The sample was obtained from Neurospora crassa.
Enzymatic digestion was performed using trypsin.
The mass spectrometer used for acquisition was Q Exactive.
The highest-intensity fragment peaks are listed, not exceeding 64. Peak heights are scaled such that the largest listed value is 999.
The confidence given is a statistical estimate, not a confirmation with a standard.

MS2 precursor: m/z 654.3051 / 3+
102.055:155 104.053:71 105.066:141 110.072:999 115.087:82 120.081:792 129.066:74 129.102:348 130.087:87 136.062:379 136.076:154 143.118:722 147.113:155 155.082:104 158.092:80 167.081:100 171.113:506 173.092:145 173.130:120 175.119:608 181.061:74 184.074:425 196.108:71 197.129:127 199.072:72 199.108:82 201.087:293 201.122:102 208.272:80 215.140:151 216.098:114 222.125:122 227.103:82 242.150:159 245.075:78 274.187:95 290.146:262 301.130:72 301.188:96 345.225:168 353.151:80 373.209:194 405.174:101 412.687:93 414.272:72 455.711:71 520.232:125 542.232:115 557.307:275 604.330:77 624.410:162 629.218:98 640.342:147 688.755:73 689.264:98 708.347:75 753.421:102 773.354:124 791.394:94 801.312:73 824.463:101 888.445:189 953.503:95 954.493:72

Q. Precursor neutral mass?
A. Subtract 1.00728 from the m/z and multiply the result by 3: 1959.893 Da.

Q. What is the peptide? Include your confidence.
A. SQHYSAVHEAIT(+79.97)PDVAR
Reliability: firm, 99%

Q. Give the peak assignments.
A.
mz,ion
110.072,imm(H)
175.119,y1
557.307,y5
888.445,y16-H3PO4^2+
345.225,y3
102.055,imm(E)
136.076,imm(Y)
640.342,y6-H3PO4
520.232,b9^2+
773.354,b7
216.098,b2
753.421,y7-H3PO4
824.463,y8-H3PO4
953.503,y9-H3PO4
158.092,y1-NH3
353.151,b3
199.072,b2-NH3
455.711,b8^2+

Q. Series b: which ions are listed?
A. b2, b3, b7, b8 and b9.

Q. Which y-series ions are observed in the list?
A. y1, y3 and y5.

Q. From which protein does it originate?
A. DNA replication regulator sld2 (drc-4, Q7S438), residues 107 to 123.